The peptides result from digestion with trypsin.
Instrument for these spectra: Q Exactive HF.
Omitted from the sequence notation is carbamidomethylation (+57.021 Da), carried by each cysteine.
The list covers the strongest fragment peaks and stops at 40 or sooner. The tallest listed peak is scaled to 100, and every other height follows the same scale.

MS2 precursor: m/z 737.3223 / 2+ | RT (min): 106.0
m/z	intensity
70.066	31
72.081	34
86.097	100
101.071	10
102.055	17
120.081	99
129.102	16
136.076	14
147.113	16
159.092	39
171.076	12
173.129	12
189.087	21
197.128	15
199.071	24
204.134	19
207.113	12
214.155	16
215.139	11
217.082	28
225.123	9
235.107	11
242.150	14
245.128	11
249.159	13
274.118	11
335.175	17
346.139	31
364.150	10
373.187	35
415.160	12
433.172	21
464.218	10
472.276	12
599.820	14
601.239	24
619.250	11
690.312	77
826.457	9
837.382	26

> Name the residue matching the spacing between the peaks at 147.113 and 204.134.
Between the peaks lies a gap of 57.021, matching glycine (G), for which the residue mass is 57.021.

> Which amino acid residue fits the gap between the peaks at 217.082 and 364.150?
Difference 147.068, in line with phenylalanine (F) (residue mass 147.068).

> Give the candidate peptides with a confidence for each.
ESFSWFPEEMGK (high)

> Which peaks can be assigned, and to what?
* 147.11 = y1
* 204.13 = y2
* 335.18 = y3
* 464.22 = y4
* 690.31 = y6
* 837.38 = y7
* 217.08 = b2
* 364.15 = b3
* 129.10 = y1-H2O
* 199.07 = b2-H2O
* 346.14 = b3-H2O
* 433.17 = b4-H2O
* 619.25 = b5-H2O
* 102.06 = a1
* 189.09 = a2
* 207.11 = int. SF-CO
* 235.11 = int. SF
* 245.13 = int. FP
* 274.12 = int. SW
* 70.07 = Imm-P
* 120.08 = Imm-F
* 159.09 = Imm-W

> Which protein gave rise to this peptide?
Phosphoribosylformylglycinamidine synthase (CNAG_04192, J9VWG3), residues 1320 to 1331.

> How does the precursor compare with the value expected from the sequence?
The error is +1.2 ppm relative to the theoretical m/z of 737.3214.

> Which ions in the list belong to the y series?
y1, y2, y3, y4, y6 and y7.